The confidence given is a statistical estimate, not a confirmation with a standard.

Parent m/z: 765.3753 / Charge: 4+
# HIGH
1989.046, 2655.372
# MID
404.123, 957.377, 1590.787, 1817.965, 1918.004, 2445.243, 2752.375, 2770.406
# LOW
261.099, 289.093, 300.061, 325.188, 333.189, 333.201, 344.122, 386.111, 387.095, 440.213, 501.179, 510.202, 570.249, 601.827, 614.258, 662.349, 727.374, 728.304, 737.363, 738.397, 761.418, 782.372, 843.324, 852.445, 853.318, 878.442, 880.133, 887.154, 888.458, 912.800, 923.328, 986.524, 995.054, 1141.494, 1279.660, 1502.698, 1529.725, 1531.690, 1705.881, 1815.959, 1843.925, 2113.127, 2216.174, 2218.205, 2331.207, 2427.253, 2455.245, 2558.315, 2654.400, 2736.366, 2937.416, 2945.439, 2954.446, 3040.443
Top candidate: [Carbamyl]-NMDPLNDNIATLLHQSSDKFVSELWK - fair, 80%; alternatively another sequence or form - speculative, 20%
Precursor neutral mass: 3057.472 Da
Marked peaks: 1989.05 y17; 2655.37 y23; 1918.00 y16; 2770.41 y24; 2445.24 y21; 1590.79 y13; 404.12 b3; 2752.38 y24-H2O; 957.38 b8; 614.26 b5; 344.12 internal NDN; 289.09 b2; 2558.32 y22; 386.11 b3-H2O; 662.35 y5; 843.32 b7; 333.19 y2; 440.21 internal DPLN; 2331.21 y20; 261.10 a2; 1141.49 b10; 727.37 y12(2+); 387.10 b3-NH3; 2216.17 y19; 2427.25 y21-H2O; 761.42 y6; 1279.66 y22(2+); 728.30 b6; 986.52 y17-NH3(2+); 852.45 y14(2+); 501.18 b4; 325.19 internal PLN

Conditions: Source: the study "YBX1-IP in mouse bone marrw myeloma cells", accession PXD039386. The sample comes from Mus musculus. Conditions of this sample: material: bone marrow myeloma cells; treatment: immunoprecipitation with anti-YBX1 antibody; extract: YBX1 immunoprecipitate, in-gel trypsin digest. Digestion enzyme: trypsin. The mass spectrometer used was Q Exactive HF, with CID as the fragmentation method.